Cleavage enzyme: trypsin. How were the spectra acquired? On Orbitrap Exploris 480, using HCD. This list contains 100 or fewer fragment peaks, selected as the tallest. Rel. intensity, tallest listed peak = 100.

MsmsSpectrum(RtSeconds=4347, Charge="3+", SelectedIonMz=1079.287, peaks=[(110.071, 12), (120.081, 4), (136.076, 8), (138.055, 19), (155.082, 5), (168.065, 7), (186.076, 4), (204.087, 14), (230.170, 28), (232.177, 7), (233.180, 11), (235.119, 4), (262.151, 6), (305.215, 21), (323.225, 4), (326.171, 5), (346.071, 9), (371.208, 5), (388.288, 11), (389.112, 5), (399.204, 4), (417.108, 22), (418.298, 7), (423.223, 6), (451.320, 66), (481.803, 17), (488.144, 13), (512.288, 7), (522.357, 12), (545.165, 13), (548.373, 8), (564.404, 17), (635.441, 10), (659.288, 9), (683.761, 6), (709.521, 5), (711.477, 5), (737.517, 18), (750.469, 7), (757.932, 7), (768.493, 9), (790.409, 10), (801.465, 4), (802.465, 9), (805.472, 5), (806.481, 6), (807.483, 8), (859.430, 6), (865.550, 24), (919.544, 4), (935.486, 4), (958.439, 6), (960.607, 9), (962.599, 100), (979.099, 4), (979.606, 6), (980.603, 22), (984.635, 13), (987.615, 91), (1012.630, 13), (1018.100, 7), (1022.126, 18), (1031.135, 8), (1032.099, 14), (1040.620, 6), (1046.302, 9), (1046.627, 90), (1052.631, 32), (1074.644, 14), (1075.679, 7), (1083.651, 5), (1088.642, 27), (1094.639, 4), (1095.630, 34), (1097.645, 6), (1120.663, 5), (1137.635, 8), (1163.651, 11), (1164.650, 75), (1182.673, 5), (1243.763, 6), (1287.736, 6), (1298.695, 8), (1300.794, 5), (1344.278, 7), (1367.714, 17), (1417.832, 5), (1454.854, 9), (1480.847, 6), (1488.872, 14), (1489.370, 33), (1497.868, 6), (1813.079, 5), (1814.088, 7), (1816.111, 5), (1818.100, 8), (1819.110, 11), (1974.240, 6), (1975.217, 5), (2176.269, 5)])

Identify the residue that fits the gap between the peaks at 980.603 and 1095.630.
That is a gap of 115.027, so it matches aspartate (D) (residue mass 115.027).

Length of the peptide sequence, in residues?
Peptide length = 21 residues.

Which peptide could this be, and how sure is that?
[TMTpro]-K[TMTpro]QDDS[Phospho]PPRPIIGPALPPGFIK[TMTpro]
Confidence: very strong, 99%

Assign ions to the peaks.
immonium F = 120.081, GP internal = 155.082, cleaved tag = 305.215, PPGF internal = 399.204, y1 = 451.320, y6(2+) = 481.803, PPGFI internal = 512.288, y2 = 564.404, a1 = 709.521, y3 = 711.477, b1 = 737.517, b8-H3PO4(2+) = 757.932, y4 = 768.493, y5 = 865.550, b11-H3PO4(2+) = 919.544, y6 = 962.599, y16-NH3(2+) = 979.099, y16-NH3(2+) M+1 = 979.606, b3 = 980.603, y16(2+) = 987.615, y17-H3PO4(2+) = 1022.126, b14-H3PO4(2+) = 1032.099, precursor-H3PO4(3+) = 1046.627, y7 = 1075.679, b15-H3PO4(2+) = 1088.642, b4 = 1095.630, b15(2+) = 1137.635, b5-H3PO4 = 1164.650, y9 = 1243.763, b19-H3PO4(2+) = 1287.736, y10 = 1300.794, b20-H3PO4(2+) = 1344.278, b15-H3PO4 = 2176.269

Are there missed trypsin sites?
The number of missed sites is 1: after K1.

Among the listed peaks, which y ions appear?
y1, y2, y3, y4, y5, y6, y7, y9, y10 and y16.

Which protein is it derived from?
GPALPP motifs-containing protein 1 (GPALPP1, Q8IXQ4), residues 101 to 121.

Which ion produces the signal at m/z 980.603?
You are looking at b3 at m/z 980.603, which corresponds to the first 3 residues (KQD), charge 1+.